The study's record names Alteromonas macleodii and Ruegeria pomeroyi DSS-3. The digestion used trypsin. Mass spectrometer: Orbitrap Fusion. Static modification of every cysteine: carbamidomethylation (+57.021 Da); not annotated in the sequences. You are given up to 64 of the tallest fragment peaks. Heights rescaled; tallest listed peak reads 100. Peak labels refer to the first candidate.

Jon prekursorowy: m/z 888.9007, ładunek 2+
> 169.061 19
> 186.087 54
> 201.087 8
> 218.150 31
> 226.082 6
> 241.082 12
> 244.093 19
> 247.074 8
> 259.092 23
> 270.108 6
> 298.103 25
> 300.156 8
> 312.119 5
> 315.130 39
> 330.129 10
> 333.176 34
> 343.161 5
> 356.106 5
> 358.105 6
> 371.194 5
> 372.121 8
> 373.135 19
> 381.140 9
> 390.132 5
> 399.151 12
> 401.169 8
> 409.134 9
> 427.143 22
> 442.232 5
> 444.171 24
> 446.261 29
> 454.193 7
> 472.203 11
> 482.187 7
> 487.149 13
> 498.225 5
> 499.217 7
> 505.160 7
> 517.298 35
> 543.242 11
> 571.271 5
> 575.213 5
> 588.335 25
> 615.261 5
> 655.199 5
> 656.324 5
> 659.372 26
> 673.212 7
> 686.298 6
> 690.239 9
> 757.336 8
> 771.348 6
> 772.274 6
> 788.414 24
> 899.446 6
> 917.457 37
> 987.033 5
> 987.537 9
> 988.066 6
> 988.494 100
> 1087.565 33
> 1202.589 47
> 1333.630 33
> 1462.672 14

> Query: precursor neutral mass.
With 1.00728 as the proton mass, (m/z − 1.00728) × 2 = 1775.787 Da.

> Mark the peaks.
m/z 169.06: b2-NH3+
m/z 186.09: b2+
m/z 201.09: AE internal
m/z 218.15: y2+
m/z 226.08: NE-H2O internal
m/z 241.08: EE-H2O internal
m/z 244.09: NE internal
m/z 247.07: MD internal
m/z 259.09: EE internal
m/z 298.10: b3-NH3+
m/z 300.16: VAE internal
m/z 312.12: AEE-H2O internal
m/z 315.13: b3+
m/z 330.13: AEE internal
m/z 333.18: y3+
m/z 343.16: EAAA internal
m/z 371.19: AALD internal
m/z 372.12: EEM-H2O internal
m/z 373.14: NEE internal
m/z 390.13: EEM internal
m/z 401.17: AEEA internal
m/z 427.14: b4-NH3+
m/z 444.17: b4+
m/z 446.26: y4+
m/z 505.16: EEMD internal
m/z 517.30: y5+
m/z 575.21: b5+
m/z 588.34: y6+
m/z 659.37: y7+
m/z 673.21: b6-NH3+
m/z 690.24: b6+
m/z 788.41: y8+
m/z 899.45: y9-H2O+
m/z 917.46: y9+
m/z 988.49: y10+
m/z 1087.57: y11+
m/z 1202.59: y12+
m/z 1333.63: y13+
m/z 1462.67: y14+

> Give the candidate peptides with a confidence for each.
ANEEMDVAEEAAALDAK
Est. probability: 99%